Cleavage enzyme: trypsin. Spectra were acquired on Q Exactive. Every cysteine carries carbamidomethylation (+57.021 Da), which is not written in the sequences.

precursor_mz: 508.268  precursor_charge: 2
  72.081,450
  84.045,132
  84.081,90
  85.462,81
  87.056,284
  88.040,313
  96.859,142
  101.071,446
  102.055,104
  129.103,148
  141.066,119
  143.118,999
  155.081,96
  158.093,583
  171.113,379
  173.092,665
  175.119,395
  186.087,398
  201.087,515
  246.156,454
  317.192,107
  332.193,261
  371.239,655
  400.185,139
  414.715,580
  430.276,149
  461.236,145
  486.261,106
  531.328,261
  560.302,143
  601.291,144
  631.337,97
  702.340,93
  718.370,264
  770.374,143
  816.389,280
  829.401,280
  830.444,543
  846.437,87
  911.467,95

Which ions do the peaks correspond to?
175.119 is y1 +R | 246.156 is y2 +A | 317.192 is y3 +A | 430.276 is y4 +L | 531.328 is y5 +T | 830.444 is y8 +GNQ | 186.087 is b2 +NA | 770.374 is b8 | 87.056 is a1 | 158.093 is a2 | 84.045 is Q-NH3 immonium | 101.071 is Q immonium

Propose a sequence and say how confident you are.
NAGNQTLAAR, probability 99%
Likely co-fragmented peptide: AVQSAVEGQK (2+), giving 171.113 is b2 | 332.193 is y3 | 461.236 is y4 | 560.302 is y5 | 631.337 is y6 | 718.370 is y7